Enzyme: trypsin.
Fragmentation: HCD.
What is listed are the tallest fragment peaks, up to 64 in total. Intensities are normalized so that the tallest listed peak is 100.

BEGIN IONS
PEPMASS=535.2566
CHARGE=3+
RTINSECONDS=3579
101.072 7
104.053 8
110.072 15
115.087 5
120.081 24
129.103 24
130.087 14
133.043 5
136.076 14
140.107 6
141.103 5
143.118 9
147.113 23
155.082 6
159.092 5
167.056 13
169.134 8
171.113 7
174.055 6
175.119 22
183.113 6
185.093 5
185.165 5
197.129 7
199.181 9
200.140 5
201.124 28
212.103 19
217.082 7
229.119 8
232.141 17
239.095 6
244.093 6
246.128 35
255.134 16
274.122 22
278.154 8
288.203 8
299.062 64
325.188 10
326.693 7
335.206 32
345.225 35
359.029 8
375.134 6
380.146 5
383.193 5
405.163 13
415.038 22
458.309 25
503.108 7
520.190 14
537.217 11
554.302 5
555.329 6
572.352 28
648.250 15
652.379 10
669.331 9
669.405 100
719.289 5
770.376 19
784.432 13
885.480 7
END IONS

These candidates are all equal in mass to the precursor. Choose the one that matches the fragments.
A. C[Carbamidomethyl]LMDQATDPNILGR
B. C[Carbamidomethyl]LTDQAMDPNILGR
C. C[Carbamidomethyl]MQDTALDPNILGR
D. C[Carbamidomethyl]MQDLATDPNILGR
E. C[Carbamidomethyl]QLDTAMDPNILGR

A
A count of matched b and y ions gives 14 for A, 9 for B, 8 for C, 11 for D and 8 for E.

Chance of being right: 0.99
Ion assignments: 175.119: y1 +R, 232.141: y2 +G, 345.225: y3 +L, 458.309: y4 +I, 572.352: y5 +N, 669.405: y6 +P, 335.206: y6^2, 784.432: y7 +D, 885.480: y8 +T, 274.122: b2 +C[Carbamidomethyl]L, 405.163: b3 +M, 520.190: b4 +D, 648.250: b5 +Q, 719.289: b6 +A, 555.329: y5-NH3, 652.379: y6-NH3, 326.693: y6-NH3^2, 133.043: a1, 246.128: a2, 143.118: internal LG-CO, 171.113: internal LG, 212.103: internal PN, 217.082: internal TD, 244.093: internal DQ, 325.188: internal PNI, 375.134: internal MDQ, 101.072: immonium Q, 104.053: immonium M